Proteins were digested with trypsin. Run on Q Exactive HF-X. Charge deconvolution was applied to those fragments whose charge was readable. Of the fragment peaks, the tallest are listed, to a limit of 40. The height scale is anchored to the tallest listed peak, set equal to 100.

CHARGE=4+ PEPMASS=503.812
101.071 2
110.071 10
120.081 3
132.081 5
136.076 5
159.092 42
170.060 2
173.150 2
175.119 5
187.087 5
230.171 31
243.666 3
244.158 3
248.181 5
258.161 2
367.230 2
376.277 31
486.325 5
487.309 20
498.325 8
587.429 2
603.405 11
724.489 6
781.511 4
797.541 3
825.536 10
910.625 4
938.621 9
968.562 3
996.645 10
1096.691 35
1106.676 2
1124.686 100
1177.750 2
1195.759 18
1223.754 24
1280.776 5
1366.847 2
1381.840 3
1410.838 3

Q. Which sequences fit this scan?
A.
- [TMT6plex]-K[TMT6plex]HTLGEVWVQK[TMT6plex] - 0.99

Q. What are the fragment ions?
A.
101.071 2 imm Q
110.071 10 imm H
120.081 3 ?
132.081 5 ?
136.076 5 ?
159.092 42 imm W
170.060 2 ?
173.150 2 ?
175.119 5 ?
187.087 5 ?
230.171 31 tag ion
243.666 3 ?
244.158 3 y2-NH3^2
248.181 5 ?
258.161 2 ?
367.230 2 ?
376.277 31 y1
486.325 5 y2-H2O
487.309 20 y2-NH3
498.325 8 b5^2
587.429 2 b1
603.405 11 y3
724.489 6 b2
781.511 4 ?
797.541 3 a3
825.536 10 b3
910.625 4 a4
938.621 9 b4
968.562 3 ?
996.645 10 ?
1096.691 35 a6
1106.676 2 b6-H2O
1124.686 100 b6
1177.750 2 ?
1195.759 18 a7
1223.754 24 b7
1280.776 5 ?
1366.847 2 ?
1381.840 3 ?
1410.838 3 ?

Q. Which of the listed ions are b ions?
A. b1, b2, b3, b4, b5, b6 and b7.

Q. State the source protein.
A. 60S ribosomal export protein NMD3 (NMD3, Q96D46), residues 339 to 349.

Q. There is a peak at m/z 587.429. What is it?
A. The ion b1 gives the peak at m/z 587.429; it corresponds to the first residue (K), charge 1+.

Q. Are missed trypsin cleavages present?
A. Uncut after K1; total 1.